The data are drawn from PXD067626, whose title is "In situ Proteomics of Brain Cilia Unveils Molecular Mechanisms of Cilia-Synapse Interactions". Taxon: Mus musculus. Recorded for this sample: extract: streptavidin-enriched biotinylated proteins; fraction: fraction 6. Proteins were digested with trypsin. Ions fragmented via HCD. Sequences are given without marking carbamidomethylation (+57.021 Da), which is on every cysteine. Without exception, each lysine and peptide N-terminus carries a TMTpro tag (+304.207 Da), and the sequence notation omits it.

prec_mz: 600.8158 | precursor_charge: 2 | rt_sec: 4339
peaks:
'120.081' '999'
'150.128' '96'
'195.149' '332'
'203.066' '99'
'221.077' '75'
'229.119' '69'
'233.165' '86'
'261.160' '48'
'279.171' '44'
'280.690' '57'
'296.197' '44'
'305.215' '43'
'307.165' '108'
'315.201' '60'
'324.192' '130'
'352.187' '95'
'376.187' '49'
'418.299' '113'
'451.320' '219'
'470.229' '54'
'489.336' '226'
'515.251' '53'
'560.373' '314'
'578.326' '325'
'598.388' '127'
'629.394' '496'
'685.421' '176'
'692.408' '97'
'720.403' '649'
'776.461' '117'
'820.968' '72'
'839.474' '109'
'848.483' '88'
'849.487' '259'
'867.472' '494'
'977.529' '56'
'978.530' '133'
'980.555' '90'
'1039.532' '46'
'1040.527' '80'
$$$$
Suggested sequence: LAACFLDS - almost certain
Modifications: only the fixed ones | Elemental formula: C47[13C]7H86N10[15N]2O16S | Precursor mass error: -0.9 ppm | Bonds covered: 6 of 7 | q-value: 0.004 | Measured neutral mass: 1199.617 Da | Cleavage: one end was not made by the enzyme
Ion assignments:
120.081: immonium F
203.066: y2-H2O
221.077: y2
229.119: int LD
233.165: int FL-CO
261.160: int FL
305.215: whole tag
376.187: int FLD
418.299: b1
489.336: b2
560.373: b3
692.408: a4
720.403: b4
839.474: a5
867.472: b5
980.555: b6